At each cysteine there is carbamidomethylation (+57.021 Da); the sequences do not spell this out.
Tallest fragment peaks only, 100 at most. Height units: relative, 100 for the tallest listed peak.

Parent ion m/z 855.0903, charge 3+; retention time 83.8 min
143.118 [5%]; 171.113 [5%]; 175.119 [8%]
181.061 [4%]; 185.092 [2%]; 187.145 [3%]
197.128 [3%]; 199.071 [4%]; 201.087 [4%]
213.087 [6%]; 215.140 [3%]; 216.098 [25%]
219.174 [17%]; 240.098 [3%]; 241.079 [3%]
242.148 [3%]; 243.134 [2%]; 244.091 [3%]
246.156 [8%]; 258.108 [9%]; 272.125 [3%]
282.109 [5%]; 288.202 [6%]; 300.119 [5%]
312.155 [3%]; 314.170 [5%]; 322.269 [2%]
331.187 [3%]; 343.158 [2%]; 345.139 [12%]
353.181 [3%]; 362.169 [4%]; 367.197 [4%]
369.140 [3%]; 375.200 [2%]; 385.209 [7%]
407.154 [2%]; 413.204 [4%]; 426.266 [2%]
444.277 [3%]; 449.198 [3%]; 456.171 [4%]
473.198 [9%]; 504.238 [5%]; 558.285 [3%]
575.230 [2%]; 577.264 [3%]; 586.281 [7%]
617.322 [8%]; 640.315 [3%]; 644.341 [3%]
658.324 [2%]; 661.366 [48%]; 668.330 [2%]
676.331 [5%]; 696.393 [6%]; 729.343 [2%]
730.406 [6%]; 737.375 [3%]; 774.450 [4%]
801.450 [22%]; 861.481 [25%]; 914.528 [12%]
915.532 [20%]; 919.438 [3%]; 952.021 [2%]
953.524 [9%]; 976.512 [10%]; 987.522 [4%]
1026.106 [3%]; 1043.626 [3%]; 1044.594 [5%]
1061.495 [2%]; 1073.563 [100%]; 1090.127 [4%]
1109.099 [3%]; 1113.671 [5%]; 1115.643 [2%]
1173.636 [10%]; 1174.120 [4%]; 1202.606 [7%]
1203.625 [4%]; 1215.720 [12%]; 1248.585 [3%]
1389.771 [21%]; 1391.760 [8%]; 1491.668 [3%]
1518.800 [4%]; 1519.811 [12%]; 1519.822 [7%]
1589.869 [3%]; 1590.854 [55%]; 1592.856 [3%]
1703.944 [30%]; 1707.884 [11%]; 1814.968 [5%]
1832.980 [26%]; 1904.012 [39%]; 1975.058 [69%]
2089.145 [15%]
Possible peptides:
1. GIYDQVAGDLDTLEPDSLPFELR (near certain, 99%)
Chemical formula: C114H175N27O40; Monoisotopic mass: 2562.2490 Da; Precursor error: +0.0 ppm; Share of listed intensity explained: 29%; Bond coverage: 13 of 22; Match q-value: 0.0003; Measured neutral mass: 2562.249 Da; Order taken from the database: G1-I2, Y3-D4, A7-T12, P19-E21
Assigned peaks: 1073.563 (y9), 661.366 (y5), 861.481 (y7), 976.512 (y8), 175.119 (y1), 1202.606 (y10), 288.202 (y2), 143.118 (a2), 171.113 (b2), 300.119 (PDS internal), 282.109 (PDS-18 internal), 676.331 (b6), 413.204 (PDSL internal), 774.450 (y6), 244.091 (AGD internal), 331.187 (y5^2+), 449.198 (b4), 644.341 (y5-17), 1248.585 (b12), 577.264 (b5), 658.324 (b6-18), 343.158 (DQV internal), 407.154 (YDQ internal)

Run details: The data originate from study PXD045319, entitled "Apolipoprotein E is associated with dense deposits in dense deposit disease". The sample under study is from Homo sapiens. Conditions of this sample: material: laser-microdissected glomeruli (FFPE kidney biopsy); clinical group: C3 glomerulonephritis. Protease for the digest: trypsin.